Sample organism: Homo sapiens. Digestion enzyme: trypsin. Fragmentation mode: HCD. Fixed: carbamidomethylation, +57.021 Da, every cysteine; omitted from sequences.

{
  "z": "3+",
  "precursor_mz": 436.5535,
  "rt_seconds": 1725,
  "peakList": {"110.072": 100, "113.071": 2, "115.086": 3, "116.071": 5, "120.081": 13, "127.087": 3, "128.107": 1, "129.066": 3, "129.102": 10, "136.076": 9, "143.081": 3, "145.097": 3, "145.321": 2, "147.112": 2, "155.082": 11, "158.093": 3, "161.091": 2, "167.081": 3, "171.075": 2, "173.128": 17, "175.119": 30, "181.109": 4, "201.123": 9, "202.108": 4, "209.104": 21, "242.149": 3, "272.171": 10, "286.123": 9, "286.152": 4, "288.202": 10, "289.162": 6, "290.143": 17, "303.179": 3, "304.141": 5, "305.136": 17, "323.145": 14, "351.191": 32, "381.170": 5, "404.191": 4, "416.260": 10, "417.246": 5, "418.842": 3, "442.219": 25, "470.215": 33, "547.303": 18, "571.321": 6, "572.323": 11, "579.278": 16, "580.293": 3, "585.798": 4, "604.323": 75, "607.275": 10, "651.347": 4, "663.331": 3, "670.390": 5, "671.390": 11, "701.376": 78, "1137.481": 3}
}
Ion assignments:
y1 +R: 175.119
y2 +Q: 303.179
y3 +L: 416.260
y4 +M: 547.303
y5 +G: 604.323
y6 +P: 701.376
y6++: 351.191
y10++: 585.798
b2 +HA: 209.104
b3 +N: 323.145
b4 +F: 470.215
b5 +H: 607.275
b5++: 304.141
y1-NH3: 158.093
y2-NH3: 286.152
b3-H2O: 305.136
a2: 181.109
a4: 442.219
a5: 579.278
internal PG-CO: 127.087
internal PG: 155.082
internal LQ: 242.149
internal PGM: 286.123
imm(H): 110.072
imm(F): 120.081
Candidates, best first:
* HANFHPGMLQR	99%
Molecular formula: C57H86N20O14S | Precursor error: +2.6 ppm | Backbone bonds with an ion: 10 of 10 | Species: Homo sapiens | Observed mass: 1306.639 Da